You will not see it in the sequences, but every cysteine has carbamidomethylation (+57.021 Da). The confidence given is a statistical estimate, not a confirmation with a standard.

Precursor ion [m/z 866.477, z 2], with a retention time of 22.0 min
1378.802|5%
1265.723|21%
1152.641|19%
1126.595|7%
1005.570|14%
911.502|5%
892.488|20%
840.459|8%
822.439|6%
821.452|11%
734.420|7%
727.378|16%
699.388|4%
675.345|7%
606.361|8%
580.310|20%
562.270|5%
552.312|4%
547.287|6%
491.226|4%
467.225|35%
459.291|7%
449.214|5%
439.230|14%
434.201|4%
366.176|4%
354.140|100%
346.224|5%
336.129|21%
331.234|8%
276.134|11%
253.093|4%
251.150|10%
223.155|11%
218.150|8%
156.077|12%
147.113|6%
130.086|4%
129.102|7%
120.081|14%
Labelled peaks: {"y1+": 147.11, "y2+": 218.15, "y3+": 331.23, "y4+": 459.29, "y5+": 606.36, "y7+": 734.42, "y8+": 821.45, "y9+": 892.49, "y10+": 1005.57, "y11+": 1152.64, "y12+": 1265.72, "y13+": 1378.80, "b3+": 354.14, "b4+": 467.23, "b5+": 580.31, "b6+": 727.38, "b7+": 840.46, "b8+": 911.50, "b11+": 1126.60, "y1-H2O+": 129.10, "y1-NH3+": 130.09, "b3-H2O+": 336.13, "b4-H2O+": 449.21, "a4+": 439.23, "a5+": 552.31, "HI-CO internal": 223.16, "HI internal": 251.15, "DH internal": 253.09, "FQ internal": 276.13, "DHI internal": 366.18, "immonium F": 120.08}
Sequence: TDHILFIASGAFQIAK
Reliability: 99%
Modifications: none | Theoretical neutral mass: 1730.9356 Da | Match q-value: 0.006 | Protein: ATP-dependent protease ATPase subunit HslU (hslU, P0A6H6) | Measured neutral mass: 1730.939 Da

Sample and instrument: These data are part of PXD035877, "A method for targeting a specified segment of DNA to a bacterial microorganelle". Origin (species): Escherichia coli. Sample details: strain: JW0336 (Keio collection, lacI deletion); material: affinity-purified Pdu microcompartments; treatment: L-arabinose induction; dose: 0.4% L-arabinose; time: 1 h induction; medium: M9 minimal medium with 0.2% glucose; extract: SDS-PAGE gel band tryptic digest; method: nanoLC C18, solariX XR FT-ICR, HCD MS/MS. The peptides come from proteins digested with trypsin. How were the ions fragmented? By HCD.